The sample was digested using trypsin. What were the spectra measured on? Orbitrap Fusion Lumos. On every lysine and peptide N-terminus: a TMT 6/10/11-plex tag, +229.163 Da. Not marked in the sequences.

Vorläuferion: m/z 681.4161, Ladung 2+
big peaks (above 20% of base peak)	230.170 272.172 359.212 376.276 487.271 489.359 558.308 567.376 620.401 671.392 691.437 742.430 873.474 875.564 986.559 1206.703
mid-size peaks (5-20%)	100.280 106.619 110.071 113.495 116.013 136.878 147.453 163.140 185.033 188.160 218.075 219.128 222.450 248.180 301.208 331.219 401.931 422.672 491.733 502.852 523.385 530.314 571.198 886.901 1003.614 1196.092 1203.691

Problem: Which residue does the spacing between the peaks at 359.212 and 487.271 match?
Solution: Spacing 128.059 -> glutamine (Q), residue mass 128.059.

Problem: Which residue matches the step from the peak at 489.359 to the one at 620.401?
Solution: The match is methionine (M): gap 131.042, residue mass 131.040.

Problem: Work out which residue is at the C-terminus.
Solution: K, that is, lysine.

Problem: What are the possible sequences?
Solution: EQAIAMLK, almost certain, 99%

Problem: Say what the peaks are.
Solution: 376.28: y1, 489.36: y2, 620.40: y3, 691.44: y4, 875.56: y6, 1003.61: y7, 359.21: b1, 487.27: b2, 558.31: b3, 671.39: b4, 742.43: b5, 873.47: b6, 986.56: b7, 331.22: a1, 530.31: a3, 230.17: whole tag

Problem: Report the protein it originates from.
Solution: Tensin 3 (A0A8C0QJA2), residues 1460 to 1467 (shared; other genes: 15).

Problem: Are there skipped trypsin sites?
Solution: No site was missed.

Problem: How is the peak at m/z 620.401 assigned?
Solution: m/z 620.401 is assigned as y3, that is, the last 3 residues (MLK), charge 1+.

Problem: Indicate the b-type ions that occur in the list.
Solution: b1, b2, b3, b4, b5, b6 and b7.